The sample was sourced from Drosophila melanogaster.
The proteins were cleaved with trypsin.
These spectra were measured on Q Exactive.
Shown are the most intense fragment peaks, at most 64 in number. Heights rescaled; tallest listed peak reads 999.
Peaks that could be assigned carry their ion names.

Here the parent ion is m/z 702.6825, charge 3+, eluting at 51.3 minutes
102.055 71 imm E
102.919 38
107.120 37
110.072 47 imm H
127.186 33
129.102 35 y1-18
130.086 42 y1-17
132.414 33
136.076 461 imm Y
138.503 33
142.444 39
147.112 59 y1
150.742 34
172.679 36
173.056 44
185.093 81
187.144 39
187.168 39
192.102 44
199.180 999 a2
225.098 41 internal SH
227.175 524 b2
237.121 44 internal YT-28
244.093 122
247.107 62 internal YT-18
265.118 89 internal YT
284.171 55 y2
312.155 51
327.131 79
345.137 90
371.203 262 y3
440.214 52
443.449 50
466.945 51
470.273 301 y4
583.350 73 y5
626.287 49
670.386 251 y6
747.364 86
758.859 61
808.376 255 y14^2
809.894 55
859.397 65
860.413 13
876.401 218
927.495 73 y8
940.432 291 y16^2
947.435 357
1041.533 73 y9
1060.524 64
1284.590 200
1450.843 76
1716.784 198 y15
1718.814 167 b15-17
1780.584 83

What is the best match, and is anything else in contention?
1) LLYTTTENENEQSIVSHK (high)
Likely interfering peptide: DGATLAESEENLR (2+), giving b2 173.056, b3 244.093, b4 345.137, y6 747.364, y7 876.401, y8 947.435, y9 1060.524